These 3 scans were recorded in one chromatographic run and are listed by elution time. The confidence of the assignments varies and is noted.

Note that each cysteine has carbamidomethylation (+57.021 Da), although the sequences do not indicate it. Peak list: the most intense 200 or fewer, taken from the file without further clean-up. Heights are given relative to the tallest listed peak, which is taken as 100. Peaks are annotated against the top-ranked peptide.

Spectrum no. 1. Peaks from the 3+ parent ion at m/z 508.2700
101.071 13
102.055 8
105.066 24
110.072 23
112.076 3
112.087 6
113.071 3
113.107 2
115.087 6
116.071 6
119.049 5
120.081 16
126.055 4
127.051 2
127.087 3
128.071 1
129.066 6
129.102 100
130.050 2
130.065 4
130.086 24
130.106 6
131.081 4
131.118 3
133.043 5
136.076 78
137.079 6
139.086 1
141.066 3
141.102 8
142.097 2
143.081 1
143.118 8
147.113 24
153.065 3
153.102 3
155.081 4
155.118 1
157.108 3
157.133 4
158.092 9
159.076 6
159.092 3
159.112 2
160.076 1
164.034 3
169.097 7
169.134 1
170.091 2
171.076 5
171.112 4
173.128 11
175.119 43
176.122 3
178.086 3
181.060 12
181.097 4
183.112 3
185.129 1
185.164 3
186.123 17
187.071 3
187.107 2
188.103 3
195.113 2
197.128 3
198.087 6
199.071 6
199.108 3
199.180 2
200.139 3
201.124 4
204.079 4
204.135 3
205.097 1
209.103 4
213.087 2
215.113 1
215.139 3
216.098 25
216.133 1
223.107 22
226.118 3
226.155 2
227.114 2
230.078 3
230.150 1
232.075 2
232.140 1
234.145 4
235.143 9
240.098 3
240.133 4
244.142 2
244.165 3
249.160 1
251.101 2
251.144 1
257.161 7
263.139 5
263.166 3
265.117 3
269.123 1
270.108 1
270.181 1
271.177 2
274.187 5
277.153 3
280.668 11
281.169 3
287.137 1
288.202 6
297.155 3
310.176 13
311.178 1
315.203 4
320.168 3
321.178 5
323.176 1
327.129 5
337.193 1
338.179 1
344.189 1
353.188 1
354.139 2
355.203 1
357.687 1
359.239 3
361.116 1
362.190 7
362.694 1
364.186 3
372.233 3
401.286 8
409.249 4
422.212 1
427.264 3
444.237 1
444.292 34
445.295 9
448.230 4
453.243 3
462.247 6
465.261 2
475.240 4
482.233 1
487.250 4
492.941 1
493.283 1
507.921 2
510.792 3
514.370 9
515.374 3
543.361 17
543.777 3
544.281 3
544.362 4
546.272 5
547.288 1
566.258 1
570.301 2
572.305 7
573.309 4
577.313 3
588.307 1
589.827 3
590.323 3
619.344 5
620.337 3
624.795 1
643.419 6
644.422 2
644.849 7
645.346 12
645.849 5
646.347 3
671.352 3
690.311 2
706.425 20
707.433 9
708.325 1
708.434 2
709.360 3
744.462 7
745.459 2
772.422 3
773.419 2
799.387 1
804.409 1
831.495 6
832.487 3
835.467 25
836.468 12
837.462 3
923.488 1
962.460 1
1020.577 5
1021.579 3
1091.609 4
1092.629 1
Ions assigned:
m/z 175.119: y1 +R
m/z 274.187: y2 +V
m/z 444.292: y4 +GI
m/z 543.361: y5 +V
m/z 706.425: y6 +Y
m/z 835.467: y7 +E
m/z 1020.577: y9 +GK
m/z 510.792: y9++
m/z 1091.609: y10 +A
m/z 589.827: y11++ +S
m/z 216.098: b2 +SQ
m/z 157.108: y1-H2O
m/z 158.092: y1-NH3
m/z 257.161: y2-NH3
m/z 427.264: y4-NH3
m/z 644.849: y12-H2O++
m/z 645.346: y12-NH3++
m/z 198.087: b2-H2O
m/z 199.071: b2-NH3
m/z 327.129: b3-NH3
m/z 188.103: a2
m/z 270.181: internal-VGI
m/z 101.071: imm(Q)
m/z 102.055: imm(E)
m/z 112.087: imm(R-NH3)
m/z 136.076: imm(Y)
m/z 137.079: imm(Y) isotope
m/z 176.122: y1 isotope
m/z 445.295: y4 isotope
m/z 544.362: y5 isotope
m/z 590.323: y11++ isotope
m/z 645.849: y12-NH3++ isotope
m/z 646.347: y12-NH3++ 2nd isotope
m/z 707.433: y6 isotope
m/z 708.434: y6 2nd isotope
m/z 836.468: y7 isotope
m/z 1021.579: y9 isotope
Suggested sequence: SQQSAGKEYVGIVR with an M+1 precursor (leaning) or SQQ[Deamidated]SAGKEYVGIVR (doubtful)
Source protein: H/ACA ribonucleoprotein complex subunit DKC1 (DKC1, O60832)

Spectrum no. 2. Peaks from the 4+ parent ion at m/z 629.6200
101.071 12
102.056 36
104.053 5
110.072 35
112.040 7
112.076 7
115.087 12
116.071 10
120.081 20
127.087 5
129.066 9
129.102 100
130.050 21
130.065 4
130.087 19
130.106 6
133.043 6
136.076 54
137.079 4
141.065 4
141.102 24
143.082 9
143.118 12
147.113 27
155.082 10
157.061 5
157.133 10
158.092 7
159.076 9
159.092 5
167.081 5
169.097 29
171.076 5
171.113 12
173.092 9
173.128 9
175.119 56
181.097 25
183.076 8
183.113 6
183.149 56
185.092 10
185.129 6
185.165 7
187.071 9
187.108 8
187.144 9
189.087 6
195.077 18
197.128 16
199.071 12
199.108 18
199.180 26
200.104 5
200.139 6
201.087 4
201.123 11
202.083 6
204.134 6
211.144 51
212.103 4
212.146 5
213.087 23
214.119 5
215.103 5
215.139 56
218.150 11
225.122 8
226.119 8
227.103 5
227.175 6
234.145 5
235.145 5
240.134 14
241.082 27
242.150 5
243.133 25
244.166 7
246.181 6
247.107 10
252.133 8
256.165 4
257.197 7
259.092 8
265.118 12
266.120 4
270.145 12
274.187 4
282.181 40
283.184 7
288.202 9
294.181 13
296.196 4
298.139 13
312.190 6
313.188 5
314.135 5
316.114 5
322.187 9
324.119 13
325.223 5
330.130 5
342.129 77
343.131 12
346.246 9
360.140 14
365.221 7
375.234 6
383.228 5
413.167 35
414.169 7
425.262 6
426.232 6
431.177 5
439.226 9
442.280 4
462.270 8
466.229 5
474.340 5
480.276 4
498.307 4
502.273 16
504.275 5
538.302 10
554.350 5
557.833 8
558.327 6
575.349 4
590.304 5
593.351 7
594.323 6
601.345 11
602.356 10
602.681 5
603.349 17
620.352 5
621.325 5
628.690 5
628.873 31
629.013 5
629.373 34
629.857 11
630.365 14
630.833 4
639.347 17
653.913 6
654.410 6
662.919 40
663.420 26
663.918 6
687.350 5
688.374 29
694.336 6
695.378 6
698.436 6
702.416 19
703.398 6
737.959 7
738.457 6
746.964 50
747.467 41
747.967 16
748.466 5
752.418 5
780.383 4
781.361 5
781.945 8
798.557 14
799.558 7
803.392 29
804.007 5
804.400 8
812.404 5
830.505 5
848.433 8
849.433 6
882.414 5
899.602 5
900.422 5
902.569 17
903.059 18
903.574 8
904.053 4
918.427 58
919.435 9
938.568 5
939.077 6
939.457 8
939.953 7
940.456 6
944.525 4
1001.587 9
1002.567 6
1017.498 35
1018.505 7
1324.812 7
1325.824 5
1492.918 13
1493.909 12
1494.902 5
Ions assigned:
m/z 147.113: y1 +K
m/z 218.150: y2 +A
m/z 346.246: y3 +K
m/z 474.340: y4 +K
m/z 798.557: y7 +PVK
m/z 899.602: y8 +T
m/z 662.919: y12++
m/z 442.280: y12+++
m/z 698.436: y13++ +A
m/z 1492.918: y14 +P
m/z 746.964: y14++
m/z 498.307: y14+++
m/z 130.050: b1 +[Acetyl]-S
m/z 259.092: b2 +E
m/z 360.140: b3 +T
m/z 431.177: b4 +A
m/z 129.102: y1-H2O
m/z 130.087: y1-NH3
m/z 200.139: y2-H2O
m/z 201.123: y2-NH3
m/z 653.913: y12-H2O++
m/z 654.410: y12-NH3++
m/z 737.959: y14-H2O++
m/z 241.082: b2-H2O
m/z 342.129: b3-H2O
m/z 413.167: b4-H2O
m/z 694.336: b7-H2O
m/z 102.056: a1
m/z 240.134: internal-APA
m/z 252.133: internal-TAP-H2O
m/z 270.145: internal-TAP
m/z 282.181: internal-APL
m/z 294.181: internal-PTI-H2O
m/z 298.139: internal-PAE
m/z 312.190: internal-PTI
m/z 325.223: internal-PVK
m/z 383.228: internal-TAPL
m/z 426.232: internal-PAEK
m/z 466.229: internal-PAPAE
m/z 594.323: internal-PAPAEK
m/z 283.184: internal-APL isotope
m/z 343.131: b3-H2O isotope
m/z 414.169: b4-H2O isotope
m/z 663.420: y12++ isotope
m/z 663.918: y12++ 2nd isotope
m/z 738.457: y14-H2O++ isotope
m/z 747.467: y14++ isotope
m/z 747.967: y14++ 2nd isotope
m/z 748.466: y14++ 3rd isotope
m/z 799.558: y7 isotope
m/z 1493.909: y14 isotope
m/z 1494.902: y14 2nd isotope
Suggested sequence: [Acetyl]-SETAPLAPTIPAPAEKTPVKKKAK (fairly confident)
Mods: acetylation on the N-terminus
Formula: C114H195N29O34
Calculated mass: 2514.4421 Da
Source protein: Histone H1.3 (H1-3, P16402)

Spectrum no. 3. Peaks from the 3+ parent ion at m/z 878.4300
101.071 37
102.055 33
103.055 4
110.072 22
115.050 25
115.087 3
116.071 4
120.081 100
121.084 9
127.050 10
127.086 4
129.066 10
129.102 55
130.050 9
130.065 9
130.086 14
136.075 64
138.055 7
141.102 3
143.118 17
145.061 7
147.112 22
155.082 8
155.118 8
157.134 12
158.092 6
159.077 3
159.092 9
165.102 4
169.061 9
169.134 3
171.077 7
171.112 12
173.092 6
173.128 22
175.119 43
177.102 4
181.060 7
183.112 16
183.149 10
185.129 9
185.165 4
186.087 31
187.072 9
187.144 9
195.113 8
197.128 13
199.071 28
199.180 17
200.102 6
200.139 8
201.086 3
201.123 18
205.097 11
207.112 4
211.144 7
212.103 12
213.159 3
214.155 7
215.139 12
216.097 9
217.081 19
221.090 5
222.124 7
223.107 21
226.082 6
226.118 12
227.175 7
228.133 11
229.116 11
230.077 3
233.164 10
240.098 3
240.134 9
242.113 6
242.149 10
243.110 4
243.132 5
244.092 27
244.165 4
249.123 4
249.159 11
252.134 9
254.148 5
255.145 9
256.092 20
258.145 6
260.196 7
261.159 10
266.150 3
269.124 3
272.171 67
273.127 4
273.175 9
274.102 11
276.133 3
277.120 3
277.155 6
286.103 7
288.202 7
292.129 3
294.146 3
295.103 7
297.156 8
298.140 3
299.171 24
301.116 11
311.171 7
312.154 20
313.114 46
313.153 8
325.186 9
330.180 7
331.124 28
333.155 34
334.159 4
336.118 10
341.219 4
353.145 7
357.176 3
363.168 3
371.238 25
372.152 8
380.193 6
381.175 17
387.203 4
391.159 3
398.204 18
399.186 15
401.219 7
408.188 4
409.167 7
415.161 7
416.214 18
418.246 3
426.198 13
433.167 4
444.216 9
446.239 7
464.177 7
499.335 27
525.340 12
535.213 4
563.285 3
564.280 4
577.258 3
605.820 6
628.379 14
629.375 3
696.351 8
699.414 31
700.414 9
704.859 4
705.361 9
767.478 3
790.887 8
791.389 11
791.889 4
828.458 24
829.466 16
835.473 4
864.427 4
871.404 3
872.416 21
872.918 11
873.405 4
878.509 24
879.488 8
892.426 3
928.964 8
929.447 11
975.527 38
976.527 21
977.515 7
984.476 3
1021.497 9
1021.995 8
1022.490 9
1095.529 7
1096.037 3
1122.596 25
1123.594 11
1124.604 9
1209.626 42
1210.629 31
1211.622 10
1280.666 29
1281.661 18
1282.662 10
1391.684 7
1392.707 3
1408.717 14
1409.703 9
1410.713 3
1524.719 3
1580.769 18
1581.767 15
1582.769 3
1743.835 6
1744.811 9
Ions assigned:
m/z 175.119: y1 +R
m/z 272.171: y2 +P
m/z 371.238: y3 +V
m/z 499.335: y4 +K
m/z 628.379: y5 +E
m/z 699.414: y6 +A
m/z 828.458: y7 +E
m/z 975.527: y8 +F
m/z 1122.596: y9 +F
m/z 1209.626: y10 +S
m/z 1280.666: y11 +A
m/z 1408.717: y12 +Q
m/z 704.859: y12++
m/z 1580.769: y14 +GD
m/z 790.887: y14++
m/z 1743.835: y15 +Y
m/z 872.416: y15++
m/z 928.964: y16++ +L
m/z 1021.497: y18++ +GQ
m/z 115.050: b2 +GG
m/z 244.092: b3 +E
m/z 331.124: b4 +S
m/z 158.092: y1-NH3
m/z 255.145: y2-NH3
m/z 1391.684: y12-NH3
m/z 696.351: y12-NH3++
m/z 984.476: y17-NH3++
m/z 226.082: b3-H2O
m/z 313.114: b4-H2O
m/z 426.198: b5-H2O
m/z 216.097: a3
m/z 159.077: internal-AS
m/z 169.061: internal-GE-H2O
m/z 169.134: internal-VP-CO
m/z 173.092: internal-EA-CO
m/z 173.128: internal-SI-CO
m/z 177.102: internal-FG-CO
m/z 183.112: internal-SI-H2O
m/z 186.087: internal-GQ
m/z 187.072: internal-GE
m/z 197.128: internal-VP
m/z 199.071: internal-ES-H2O
m/z 200.102: internal-QA
m/z 201.086: internal-EA
m/z 201.123: internal-SI
m/z 205.097: internal-FG
m/z 214.155: internal-QL-CO
m/z 217.081: internal-ES
m/z 221.090: internal-YG
m/z 233.164: internal-IF-CO
m/z 240.134: internal-EK-H2O
m/z 242.149: internal-QL
m/z 249.123: internal-FE-CO
m/z 249.159: internal-LY-CO
m/z 256.092: internal-GES-H2O
m/z 258.145: internal-EK
m/z 261.159: internal-IF
m/z 274.102: internal-GES
m/z 277.120: internal-FE
m/z 277.155: internal-LY
m/z 299.171: internal-GQL
m/z 301.116: internal-GDQ
m/z 333.155: internal-FGQ
m/z 336.118: internal-YGD
m/z 372.152: internal-GDQA
m/z 446.239: internal-IFGQ
m/z 464.177: internal-YGDQ
m/z 101.071: imm(Q)
m/z 102.055: imm(E)
m/z 120.081: imm(F)
m/z 136.075: imm(Y)
m/z 121.084: imm(F) isotope
m/z 273.175: y2 isotope
m/z 334.159: internal-FGQ isotope
m/z 700.414: y6 isotope
m/z 705.361: y12++ isotope
m/z 791.389: y14++ isotope
m/z 791.889: y14++ 2nd isotope
m/z 829.466: y7 isotope
m/z 872.918: y15++ isotope
m/z 976.527: y8 isotope
m/z 1021.995: y18++ isotope
m/z 1022.490: y18++ 2nd isotope
m/z 1123.594: y9 isotope
m/z 1124.604: y9 2nd isotope
m/z 1210.629: y10 isotope
m/z 1281.661: y11 isotope
m/z 1282.662: y11 2nd isotope
m/z 1581.767: y14 isotope
m/z 1582.769: y14 2nd isotope
Suggested sequence: GGESIFGQLYGDQASFFEAEKVPR with an M+1 precursor (fairly confident)
Mods: none
Formula: C119H174N30O38
Calculated mass: 2631.2605 Da
Source protein: Peptidyl-prolyl cis-trans isomerase-like 4 (PPIL4, Q8WUA2)

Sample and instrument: The sample originates from Homo sapiens. The study maps proteome changes in primary human peripheral blood mononuclear cells after inflammatory stimulation and after treatment of activated cells with the glucocorticoid dexamethasone. This dataset holds the nuclear protein fraction of stimulated, dexamethasone-treated cells from three donors, each split into four fractions and measured twice. Sample details: material: peripheral blood mononuclear cells; treatment: inflammatory stimulation plus dexamethasone; extract: nuclear proteins; method: Q Exactive LC-MS/MS. Protein cleavage by trypsin. These are HCD spectra.